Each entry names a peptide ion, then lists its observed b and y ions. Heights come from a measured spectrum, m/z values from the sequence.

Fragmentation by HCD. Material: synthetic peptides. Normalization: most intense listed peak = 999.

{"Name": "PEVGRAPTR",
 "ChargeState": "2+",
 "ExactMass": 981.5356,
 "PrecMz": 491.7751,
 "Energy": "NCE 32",
 "mz": [175.1190, 378.7274, 227.1026, 444.2565, 808.4312, 539.2936, 373.2194, 326.1711, 329.1932, 443.2487, 756.4475, 885.4901, 610.3307],
 "intensity": [999, 969, 589, 210, 190, 170, 130, 120, 70, 60, 50, 50, 40],
 "label": ["y1+", "y7++", "b2+", "y4+", "b8+", "b5+", "y3+", "b3+", "y6++", "y8++", "y7+", "y8+", "b6+"]}

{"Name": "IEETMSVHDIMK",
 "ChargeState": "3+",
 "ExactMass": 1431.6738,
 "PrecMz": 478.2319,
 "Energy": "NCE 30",
 "mz": [829.4236, 643.3232, 243.1339, 147.1128, 506.2643, 960.4641, 531.2595, 742.3916, 278.1533, 480.7357, 595.7808, 1061.5118, 391.2374, 415.2155, 660.3021, 322.1653, 464.2157, 1042.4509],
 "intensity": [999, 919, 749, 739, 480, 480, 450, 430, 400, 320, 320, 320, 280, 250, 200, 50, 40, 40],
 "label": ["y7+", "y5+", "b2+", "y1+", "y4+", "y8+", "y9++", "y6+", "y2+", "y8++", "y10++", "y9+", "y3+", "y7++", "y11++", "y5++", "b8++", "b9+"]}

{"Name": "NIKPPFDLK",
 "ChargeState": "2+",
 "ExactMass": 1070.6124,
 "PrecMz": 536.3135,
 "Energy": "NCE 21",
 "mz": [716.3978, 260.1969, 812.4301, 844.4927, 228.1343, 422.7500, 925.5142, 147.1128, 310.1761, 356.2292, 479.2920, 358.7025, 697.4032],
 "intensity": [999, 659, 579, 450, 340, 340, 130, 110, 110, 80, 70, 20, 20],
 "label": ["y6+", "y2+", "b7+", "y7+", "b2+", "y7++", "b8+", "y1+", "y5++", "b3+", "y8++", "y6++", "b6+"]}